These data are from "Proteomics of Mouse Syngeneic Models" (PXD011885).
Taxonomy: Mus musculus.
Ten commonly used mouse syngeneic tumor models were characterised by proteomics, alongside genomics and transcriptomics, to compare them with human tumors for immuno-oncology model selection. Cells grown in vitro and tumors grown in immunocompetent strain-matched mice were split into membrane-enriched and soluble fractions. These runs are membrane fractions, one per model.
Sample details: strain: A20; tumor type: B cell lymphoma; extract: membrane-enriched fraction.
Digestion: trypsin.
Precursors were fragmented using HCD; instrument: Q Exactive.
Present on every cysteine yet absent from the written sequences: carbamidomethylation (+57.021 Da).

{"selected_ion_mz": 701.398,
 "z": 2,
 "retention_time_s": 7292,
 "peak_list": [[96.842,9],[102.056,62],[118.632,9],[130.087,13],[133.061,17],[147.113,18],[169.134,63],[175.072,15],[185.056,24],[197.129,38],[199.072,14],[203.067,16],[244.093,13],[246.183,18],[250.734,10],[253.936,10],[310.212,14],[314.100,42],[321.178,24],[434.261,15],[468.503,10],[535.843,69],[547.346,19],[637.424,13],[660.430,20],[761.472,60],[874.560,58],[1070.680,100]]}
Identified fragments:
y_1 +K 147.113
y_3 +SS 321.178
y_4 +L 434.261
y_5 +L 547.346
y_6 +L 660.430
y_7 +T 761.472
y_8 +L 874.560
y_10 +PV 1070.680
y_10^2+ 535.843
b_2 +DS 203.067
y_1-NH3 130.087
b_2-H2O 185.056
b_3-H2O 314.100
a_2 175.072
internal PV-CO 169.134
internal PV 197.129
internal PVL 310.212
internal PVLTLL 637.424
imm(E) 102.056
Sequence: DSEPVLTLLLSSK
P(correct): 99%
Molecular formula: C62H108N14O22; Theoretical neutral mass: 1400.7763 Da; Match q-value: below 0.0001; From protein: Semaphorin-4D (Sema4d, O09126); Species: Mus musculus; Residues whose order the peaks leave open: D1-S2, P4-V5